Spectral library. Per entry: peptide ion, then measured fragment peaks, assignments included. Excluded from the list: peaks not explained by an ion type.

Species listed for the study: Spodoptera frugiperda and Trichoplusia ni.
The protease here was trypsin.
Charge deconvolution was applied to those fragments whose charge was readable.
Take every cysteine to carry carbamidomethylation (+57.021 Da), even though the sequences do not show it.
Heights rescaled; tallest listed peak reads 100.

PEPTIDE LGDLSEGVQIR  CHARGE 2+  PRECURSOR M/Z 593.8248
129.1024;29 "int(GV-28)"
143.1181;12 "a2"
157.0970;7 "int(GV)"
158.0923;14 "y1-17"
171.1129;21 "b2"
173.1287;9 "int(LS-28)"
175.1191;54 "y1"
183.1129;10 "int(LS-18)"
200.1396;9 "int(VQ-28)"
201.1235;40 "int(LS)"
214.1546;8 "int(QI-28)"
228.1353;6 "int(VQ)"
229.1177;13 "int(DL)"
242.1496;6 "int(QI)"
258.1451;7 "a3"
286.1398;86 "b3"
288.2032;9 "y2"
373.1717;5 "int(GDLS)"
416.2613;12 "y3"
515.3302;7 "y4"
572.3518;55 "y5"
701.3942;36 "y6"
770.4091;7 "y7-18"
788.4255;100 "y7"
901.5113;26 "y8"
1016.5423;15 "y9"
1055.5483;6 "y10-18"
1073.5590;33 "y10"
Assignment confidence: 99%

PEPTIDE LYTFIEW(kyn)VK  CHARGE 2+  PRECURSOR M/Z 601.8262
120.0810;18 "imm(F)"
129.1024;16 "y1-18"
130.0864;11 "y1-17"
136.0758;100 "imm(Y)"
147.1129;17 "y1"
215.1391;3 "int(IE-28)"
221.1285;14 "int(TF-28)"
231.1146;3 "int(TF-18)"
233.1650;6 "int(FI-28)"
243.1340;10 "int(IE)"
246.1809;7 "y2"
249.1243;16 "int(TF)"
249.1606;54 "a2"
261.1594;7 "int(FI)"
277.1547;15 "b2"
302.1127;9 "int(EW(kyn)-18)"
320.1242;7 "int(EW(kyn))"
344.1987;2 "int(TFI-18)"
360.1916;4 "b3-18"
362.2079;8 "int(TFI)"
378.2033;3 "b3"
390.2010;4 "int(FIE)"
419.2342;10 "y3-17"
433.2079;7 "int(IEW(kyn))"
436.2571;6 "y3"
491.2512;5 "int(TFIE)"
507.2654;3 "b4-18"
547.2873;3 "y4-18"
678.3817;13 "y5"
825.4526;10 "y6"
926.4979;18 "y7"
1071.5531;2 "y8-18"
1089.5677;3 "y8"
Assignment confidence: 90%

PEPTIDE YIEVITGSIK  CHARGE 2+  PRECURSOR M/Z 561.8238
129.1023;13 "y1-18"
130.0862;5 "y1-17"
136.0756;100 "imm(Y)"
147.1127;13 "y1"
173.1283;3 "int(SI-28)"
183.1128;3 "int(SI-18)"
185.1646;4 "int(VI-28)"
197.1282;3 "int(IT-18)"
201.1231;7 "int(SI)"
213.1595;4 "int(VI)"
215.1388;8 "int(IT)"
228.0975;3 "int(TGS-18)"
229.1181;8 "int(EV)"
240.1335;2 "int(GSI-18)"
243.1332;5 "int(IE)"
246.1082;4 "int(TGS)"
249.1595;83 "a2"
258.1441;5 "int(GSI)"
260.1966;6 "y2"
277.1544;18 "b2"
324.1898;3 "int(IEV-18)"
342.2021;5 "int(IEV)"
347.2287;5 "y3"
359.1922;4 "int(ITGS)"
386.2399;2 "y4-18"
404.2499;11 "y4"
406.1967;6 "b3"
505.2981;22 "y5"
618.3814;16 "y6"
717.4500;13 "y7"
828.4816;8 "y8-18"
846.4918;32 "y8"
959.5748;3 "y9"
Assignment confidence: 99%